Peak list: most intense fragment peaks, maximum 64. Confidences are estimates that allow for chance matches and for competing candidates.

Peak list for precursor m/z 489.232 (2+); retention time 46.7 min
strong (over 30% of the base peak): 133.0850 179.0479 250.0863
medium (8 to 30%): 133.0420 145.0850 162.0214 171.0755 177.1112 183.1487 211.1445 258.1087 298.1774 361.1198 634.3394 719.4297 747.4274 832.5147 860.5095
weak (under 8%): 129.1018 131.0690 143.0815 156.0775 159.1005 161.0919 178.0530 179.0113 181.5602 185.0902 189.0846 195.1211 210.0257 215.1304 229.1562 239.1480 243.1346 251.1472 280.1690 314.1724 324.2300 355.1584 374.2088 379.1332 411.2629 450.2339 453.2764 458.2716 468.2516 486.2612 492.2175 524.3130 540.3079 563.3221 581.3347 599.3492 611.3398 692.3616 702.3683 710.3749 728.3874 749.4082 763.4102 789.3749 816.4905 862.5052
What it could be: {"STSPLLEAC[+57.0215]": "99%"}
Modifications: carbamidomethylation on C9
Formula: C40H68N10O16S
Theoretical neutral mass: 976.4535 Da
Explained intensity: 43%
Bonds covered: 5 of 8
Protein match: Lactotransferrin (LTF, P02788)
Residues: 697-705
Precursor neutral mass: 976.449 Da
Peak labels: y1 179.05, y2 250.09, internal SPL 298.18, b2-H2O 171.08, b3-H2O 258.11, y3-H2O 361.12, internal PLL 324.23, internal PLLE 453.28, y3 379.13, internal SPLL 411.26, b5-H2O 468.25, internal SPL-H2O 280.17, a2 161.09, b5 486.26, b6 599.35, b2 189.08, b6-H2O 581.33, internal LEA 314.17, internal PLLEA 524.31, y4 492.22, b7-H2O 710.37, b4-H2O 355.16, y7 789.37, b7 728.39

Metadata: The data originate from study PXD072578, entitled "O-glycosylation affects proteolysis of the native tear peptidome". The origin of the sample is Homo sapiens. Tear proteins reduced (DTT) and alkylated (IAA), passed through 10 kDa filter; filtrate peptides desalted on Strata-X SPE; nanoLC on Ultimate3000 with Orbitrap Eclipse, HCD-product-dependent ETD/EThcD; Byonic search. Conditions of this sample: material: tear fluid; extract: endogenous peptides (10 kDa filtrate). Take into account that no protease digestion was applied to these peptides. MS/MS on Orbitrap Eclipse, fragmentation by HCD.